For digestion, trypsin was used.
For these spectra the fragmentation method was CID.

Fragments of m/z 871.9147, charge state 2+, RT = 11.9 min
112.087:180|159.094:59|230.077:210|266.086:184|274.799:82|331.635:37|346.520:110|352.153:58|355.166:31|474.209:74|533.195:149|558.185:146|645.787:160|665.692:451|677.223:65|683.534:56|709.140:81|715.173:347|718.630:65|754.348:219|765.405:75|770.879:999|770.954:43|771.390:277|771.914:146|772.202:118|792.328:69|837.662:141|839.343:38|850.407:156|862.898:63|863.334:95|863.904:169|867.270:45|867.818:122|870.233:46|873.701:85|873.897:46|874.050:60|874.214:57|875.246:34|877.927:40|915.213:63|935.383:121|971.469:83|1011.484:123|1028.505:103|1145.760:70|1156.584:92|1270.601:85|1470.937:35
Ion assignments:
971.469,y8
1028.505,y9
1156.584,y10
1270.601,y11
770.879,y13^2+
935.383,b8
1011.484,y9-17
862.898,precursor-18^2+
112.087,imm. R-17
Matches:
#1 SDNRNQGYQATAYVR, 90%
Theoretical neutral mass: 1741.8132 Da | Neutral mass: 1741.815 Da | Order taken from the database: S1-D2, N3-R4, Q9-R15